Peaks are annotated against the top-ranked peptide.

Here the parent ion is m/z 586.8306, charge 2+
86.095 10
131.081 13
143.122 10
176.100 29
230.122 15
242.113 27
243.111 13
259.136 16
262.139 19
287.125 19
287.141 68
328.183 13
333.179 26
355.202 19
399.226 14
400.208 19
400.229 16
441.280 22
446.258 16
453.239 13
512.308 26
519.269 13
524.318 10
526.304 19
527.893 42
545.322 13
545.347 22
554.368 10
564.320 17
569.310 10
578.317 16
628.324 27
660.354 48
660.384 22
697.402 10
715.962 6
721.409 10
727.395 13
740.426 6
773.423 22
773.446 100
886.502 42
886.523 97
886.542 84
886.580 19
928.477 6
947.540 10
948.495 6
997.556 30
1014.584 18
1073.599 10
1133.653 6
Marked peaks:
m/z 773.446: y7
m/z 886.523: y8
m/z 287.141: b2
m/z 660.354: y6
m/z 997.556: y9-17
m/z 628.324: b5
m/z 333.179: y3
m/z 262.139: y2
m/z 1014.584: y9
m/z 259.136: a2
m/z 446.258: y4
m/z 578.317: p-17^2
m/z 399.226: internal-DVIA
m/z 131.081: a1
m/z 545.322: y5
m/z 727.395: b6
m/z 86.095: Imm-L/I
Suggested sequence: [+57.0215]-TQLIDVIADK (confidence 0.85)
Mass error: +1.5 ppm | Explained intensity: 46% | Bond coverage: 8 of 9 | Neutral mass: 1171.647 Da | Residues whose order the peaks leave open: D9-K10

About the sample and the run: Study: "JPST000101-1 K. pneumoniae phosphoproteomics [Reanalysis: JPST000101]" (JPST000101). The sample is from Klebsiella pneumoniae. Bacterial proteins digested, phosphopeptides enriched, analysed by LC-MS/MS on a TripleTOF 5600. Enzyme: trypsin. Instrument of acquisition: TripleTOF 5600.